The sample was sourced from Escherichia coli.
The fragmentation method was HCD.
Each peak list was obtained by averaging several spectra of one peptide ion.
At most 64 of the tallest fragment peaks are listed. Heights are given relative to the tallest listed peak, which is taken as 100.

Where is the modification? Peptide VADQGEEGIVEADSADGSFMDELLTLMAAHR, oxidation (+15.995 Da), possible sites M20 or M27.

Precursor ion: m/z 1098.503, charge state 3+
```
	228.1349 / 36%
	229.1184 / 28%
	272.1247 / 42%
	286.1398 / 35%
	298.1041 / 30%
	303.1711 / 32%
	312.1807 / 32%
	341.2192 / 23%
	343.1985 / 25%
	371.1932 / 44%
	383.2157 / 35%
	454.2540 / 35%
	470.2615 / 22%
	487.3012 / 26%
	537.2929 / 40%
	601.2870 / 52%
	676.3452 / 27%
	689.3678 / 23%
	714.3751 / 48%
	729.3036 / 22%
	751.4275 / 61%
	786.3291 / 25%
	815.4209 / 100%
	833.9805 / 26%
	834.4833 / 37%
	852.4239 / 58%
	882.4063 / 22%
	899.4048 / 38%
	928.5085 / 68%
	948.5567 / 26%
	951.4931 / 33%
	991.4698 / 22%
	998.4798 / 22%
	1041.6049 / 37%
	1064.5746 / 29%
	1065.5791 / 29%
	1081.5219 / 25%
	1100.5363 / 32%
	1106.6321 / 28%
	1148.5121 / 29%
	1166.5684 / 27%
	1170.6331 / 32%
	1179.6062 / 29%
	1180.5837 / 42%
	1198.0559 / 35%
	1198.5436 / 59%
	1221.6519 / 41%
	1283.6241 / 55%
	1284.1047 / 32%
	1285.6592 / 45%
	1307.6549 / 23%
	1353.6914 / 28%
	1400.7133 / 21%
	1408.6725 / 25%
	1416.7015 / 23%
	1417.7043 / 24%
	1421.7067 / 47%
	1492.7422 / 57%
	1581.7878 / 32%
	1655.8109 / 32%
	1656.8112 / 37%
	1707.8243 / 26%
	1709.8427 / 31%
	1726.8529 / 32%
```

M27 carries the modification: VADQGEEGIVEADSADGSFMDELLTLM(+15.99)AAHR. The site that agrees with y5 at 601.2870, y7 at 815.4209 and y8 at 928.5085 is M27 and not M20.

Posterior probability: 99%
Ion assignments:
312.1807 → y2
383.2157 → y3
454.2540 → y4
601.2870 → y5
714.3751 → y6
815.4209 → y7
928.5085 → y8
1041.6049 → y9
1170.6331 → y10
1285.6592 → y11
1416.7015 → y12
1707.8243 → y15
1148.5121 → y21^2
1198.0559 → y22^2
286.1398 → b3
729.3036 → b7
786.3291 → b8
899.4048 → b9
998.4798 → b10
1198.5436 → b12
537.2929 → y5-CH4SO
751.4275 → y7-CH4SO
1106.6321 → y10-CH4SO
1221.6519 → y11-CH4SO
1417.7043 → y12 13C